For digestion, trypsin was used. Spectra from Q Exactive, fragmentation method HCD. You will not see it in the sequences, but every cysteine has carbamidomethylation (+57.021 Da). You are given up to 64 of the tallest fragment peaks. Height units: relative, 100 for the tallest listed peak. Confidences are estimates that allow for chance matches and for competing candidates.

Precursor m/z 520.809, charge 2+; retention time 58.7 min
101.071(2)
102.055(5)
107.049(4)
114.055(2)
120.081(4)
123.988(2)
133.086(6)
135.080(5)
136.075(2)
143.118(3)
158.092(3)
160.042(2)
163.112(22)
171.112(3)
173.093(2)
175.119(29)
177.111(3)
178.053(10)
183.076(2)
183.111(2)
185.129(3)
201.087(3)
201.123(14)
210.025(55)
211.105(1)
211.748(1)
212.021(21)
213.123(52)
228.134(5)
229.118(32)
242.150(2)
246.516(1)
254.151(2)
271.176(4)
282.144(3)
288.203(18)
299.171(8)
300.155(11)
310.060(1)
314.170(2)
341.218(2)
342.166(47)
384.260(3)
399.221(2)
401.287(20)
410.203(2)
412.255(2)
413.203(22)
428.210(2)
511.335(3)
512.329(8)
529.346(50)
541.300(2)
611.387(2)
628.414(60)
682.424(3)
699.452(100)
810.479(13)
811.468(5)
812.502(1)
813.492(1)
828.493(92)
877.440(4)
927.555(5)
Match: (ac)-AVEAVQILR, 0.99
Modifications: acetylation on the N-terminus | Theoretical neutral mass: 1039.6026 Da | Backbone bonds with an ion: 8 of 8 | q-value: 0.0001 | Order not fixed by the main ion series: none
Fragment ions: 101.071 -> immonium Q, 102.055 -> immonium E, 114.055 -> b1+, 143.118 -> internal AV-CO, 158.092 -> y1-NH3+, 171.112 -> internal AV, 173.093 -> internal EA-CO, 175.119 -> y1+, 183.076 -> internal EA-H2O, 185.129 -> a2+, 201.087 -> internal EA, 201.123 -> internal VE-CO, 213.123 -> b2+, 228.134 -> internal VQ, 229.118 -> internal VE, 242.150 -> internal QI, 271.176 -> y2-NH3+, 282.144 -> internal VEA-H2O, 288.203 -> y2+, 299.171 -> internal AVQ, 300.155 -> internal VEA, 314.170 -> a3+, 341.218 -> internal VQI, 342.166 -> b3+, 384.260 -> y3-NH3+, 399.221 -> internal VEAV, 401.287 -> y3+, 412.255 -> internal AVQI, 413.203 -> b4+, 511.335 -> y4-H2O+, 529.346 -> y4+, 611.387 -> y5-NH3+, 628.414 -> y5+, 682.424 -> y6-NH3+, 699.452 -> y6+, 810.479 -> y7-H2O+, 811.468 -> y7-NH3+, 828.493 -> y7+, 927.555 -> y8+